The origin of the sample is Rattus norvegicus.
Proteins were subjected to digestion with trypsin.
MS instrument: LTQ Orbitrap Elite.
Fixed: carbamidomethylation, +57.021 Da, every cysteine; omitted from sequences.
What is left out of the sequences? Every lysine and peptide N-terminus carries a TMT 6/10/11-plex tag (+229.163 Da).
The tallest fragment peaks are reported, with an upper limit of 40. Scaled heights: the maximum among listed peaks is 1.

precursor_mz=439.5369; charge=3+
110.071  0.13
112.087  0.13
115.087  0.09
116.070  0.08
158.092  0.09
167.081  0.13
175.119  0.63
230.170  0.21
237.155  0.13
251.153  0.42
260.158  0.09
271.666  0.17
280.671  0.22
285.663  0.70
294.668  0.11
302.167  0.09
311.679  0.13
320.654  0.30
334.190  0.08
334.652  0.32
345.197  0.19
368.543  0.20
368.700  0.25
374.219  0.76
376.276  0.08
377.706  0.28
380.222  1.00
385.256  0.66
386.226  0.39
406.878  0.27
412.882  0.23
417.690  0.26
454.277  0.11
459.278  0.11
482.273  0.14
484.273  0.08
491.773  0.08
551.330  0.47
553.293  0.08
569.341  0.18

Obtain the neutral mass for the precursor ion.
By the relation M = (m/z − 1.00728) × 3, M is 1315.589 Da.

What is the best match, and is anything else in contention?
DRS[Phospho]PS[Phospho]PLR
Probability: 0.99
Alternatives: nothing close

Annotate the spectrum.
175.119,y(1)
385.256,y(3)
345.197,b(1)
251.153,b(2)++
334.652,b(3)++
158.092,y(1)-NH3
454.277,y(4)-H3PO4
551.330,y(5)-H3PO4
484.273,b(2)-NH3
285.663,b(3)-H3PO4++
334.190,b(4)-H3PO4++
417.690,b(5)-H3PO4++
406.878,precursor-H3PO4+++
112.087,Imm-R-NH3
230.170,tag ion

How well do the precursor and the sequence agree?
The mass error is -0.1 ppm, as the calculated m/z is 439.5369.